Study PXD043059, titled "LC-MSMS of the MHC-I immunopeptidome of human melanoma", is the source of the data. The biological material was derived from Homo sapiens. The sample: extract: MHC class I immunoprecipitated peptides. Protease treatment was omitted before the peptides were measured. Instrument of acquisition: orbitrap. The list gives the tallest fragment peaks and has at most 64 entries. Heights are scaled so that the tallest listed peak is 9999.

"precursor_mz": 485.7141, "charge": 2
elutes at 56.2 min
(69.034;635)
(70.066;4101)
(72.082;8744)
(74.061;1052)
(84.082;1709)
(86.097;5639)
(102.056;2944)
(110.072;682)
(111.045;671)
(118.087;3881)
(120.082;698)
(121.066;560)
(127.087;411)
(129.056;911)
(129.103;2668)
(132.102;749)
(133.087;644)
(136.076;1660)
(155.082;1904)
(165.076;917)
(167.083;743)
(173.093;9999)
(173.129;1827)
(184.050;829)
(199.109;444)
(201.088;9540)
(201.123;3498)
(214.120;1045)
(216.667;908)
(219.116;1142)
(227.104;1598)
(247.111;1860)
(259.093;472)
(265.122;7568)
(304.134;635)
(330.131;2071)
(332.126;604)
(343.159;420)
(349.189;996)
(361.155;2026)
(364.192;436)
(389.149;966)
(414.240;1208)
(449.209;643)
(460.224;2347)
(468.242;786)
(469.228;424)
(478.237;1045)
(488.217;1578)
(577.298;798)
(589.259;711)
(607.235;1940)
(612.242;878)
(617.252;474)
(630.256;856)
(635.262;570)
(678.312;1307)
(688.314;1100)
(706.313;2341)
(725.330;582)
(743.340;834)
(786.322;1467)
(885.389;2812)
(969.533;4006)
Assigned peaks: 118.087 y1 +V, 265.122 y2 +M(ox), 364.192 y3 +V, 478.237 y5 +GG, 201.088 b2 +AE, 330.131 b3 +E, 607.235 b6 +YGG, 706.313 b7 +V, 201.123 y2-CH4SO, 247.111 y2-H2O, 414.240 y5-CH4SO, 577.298 y6-CH4SO, 173.093 a2, 678.312 a7, 214.120 int(GGV), 259.093 int(EE), 304.134 int(GVM(ox)), 361.155 int(GGVM(ox)), 72.082 V immonium, 102.056 E immonium, 136.076 Y immonium
Peptide: AEEYGGVM(ox)V (99%)
Formula: C41H63N9O16S | Precursor error: +2.4 ppm | Backbone bonds with an ion: 6 of 8 | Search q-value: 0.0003 | From protein: Vigilin (HDLBP, Q00341) | Protein positions: 827-835 | Organism: Homo sapiens | Observed mass: 969.414 Da | Order taken from the database: A1-E2